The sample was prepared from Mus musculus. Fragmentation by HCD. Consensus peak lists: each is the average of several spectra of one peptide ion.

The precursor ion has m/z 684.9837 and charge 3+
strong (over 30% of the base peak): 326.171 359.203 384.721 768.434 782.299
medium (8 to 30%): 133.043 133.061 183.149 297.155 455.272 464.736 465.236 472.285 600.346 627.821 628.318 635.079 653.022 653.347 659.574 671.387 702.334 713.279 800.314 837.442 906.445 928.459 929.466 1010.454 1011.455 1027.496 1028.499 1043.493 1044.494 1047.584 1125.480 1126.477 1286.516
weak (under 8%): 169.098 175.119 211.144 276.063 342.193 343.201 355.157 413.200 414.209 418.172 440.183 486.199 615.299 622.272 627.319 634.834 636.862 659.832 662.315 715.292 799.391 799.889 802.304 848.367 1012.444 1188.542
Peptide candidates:
1. [+144.1021]-AGS[+79.9663]LC[+57.0215]SPLDC[+57.0215]PAQLPSR (very strong)
Modified residues: an iTRAQ 4-plex tag on the N-terminus, phosphorylation on S3, carbamidomethylation on C5 and carbamidomethylation on C10 | Elemental formula: C79[13C]3H138N24[15N]O30PS2 | Intensity explained: 71% | Cleavages seen: 10 of 16 | Species: Mus musculus | Order not shown by the fragments: A1-C5, P7-L8, P15-S16
Interpreted peaks:
| m/z | ion |
|---|---|
| 175.12 | y1 |
| 359.20 | y3 |
| 472.29 | y4 |
| 600.35 | y5 |
| 671.39 | y6 |
| 768.43 | y7 |
| 384.72 | y7^2 |
| 928.46 | y8 |
| 464.74 | y8^2 |
| 1043.49 | y9 |
| 627.32 | y11^2 |
| 713.28 | b5 |
| 800.31 | b6 |
| 1010.45 | b8 |
| 1125.48 | b9 |
| 662.32 | y12-NH3^2 |
| 342.19 | b3-H3PO4 |
| 455.27 | b4-H3PO4 |
| 615.30 | b5-H3PO4 |
| 702.33 | b6-H3PO4 |
| 782.30 | b6-H2O |
| 799.39 | b7-H3PO4 |
| 1027.50 | b9-H3PO4 |
| 169.10 | internal PA |
| 183.15 | internal PL-CO |
| 211.14 | internal PL |
| 276.06 | internal DC[+57.0215] |
| 297.16 | internal PAQ |
| 326.17 | internal PLD |
| 413.20 | internal SPLD |
| 486.20 | internal PLDC[+57.0215] |
| 133.04 | immonium C(cam) |
| 465.24 | y8^2+i |
| 627.82 | y11^2+i |
| 628.32 | y11^2+2i |
| 1011.46 | b8+i |
| 1012.44 | b8+2i |